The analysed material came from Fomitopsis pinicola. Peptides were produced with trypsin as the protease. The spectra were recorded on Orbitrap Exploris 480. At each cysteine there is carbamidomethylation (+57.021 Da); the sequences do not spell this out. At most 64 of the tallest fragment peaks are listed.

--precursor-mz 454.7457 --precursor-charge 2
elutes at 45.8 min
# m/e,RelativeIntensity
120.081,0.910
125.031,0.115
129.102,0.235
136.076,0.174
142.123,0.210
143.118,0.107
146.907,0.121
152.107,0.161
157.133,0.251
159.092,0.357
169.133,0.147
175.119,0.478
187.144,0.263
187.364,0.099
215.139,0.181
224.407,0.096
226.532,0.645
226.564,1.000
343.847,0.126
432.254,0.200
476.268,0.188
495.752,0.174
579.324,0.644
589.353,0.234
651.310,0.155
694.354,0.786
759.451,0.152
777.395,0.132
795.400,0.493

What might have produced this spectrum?
1. LTDFGLSR - 0.99

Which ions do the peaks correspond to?
175.12: y1
432.25: y4
579.32: y5
694.35: y6
795.40: y7
215.14: b2
777.40: y7-H2O
187.14: a2
120.08: Imm-F

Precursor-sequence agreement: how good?
Calculated m/z 454.7454 implies an error of +0.6 ppm.

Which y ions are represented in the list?
y1, y4, y5, y6 and y7.

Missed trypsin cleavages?
No, none.

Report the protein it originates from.
non-specific serine/threonine protein kinase (DAEQUDRAFT_761156, A0A165U221, Daedalea quercina), residues 1252 to 1259; number of other genes with the same peptide: 1.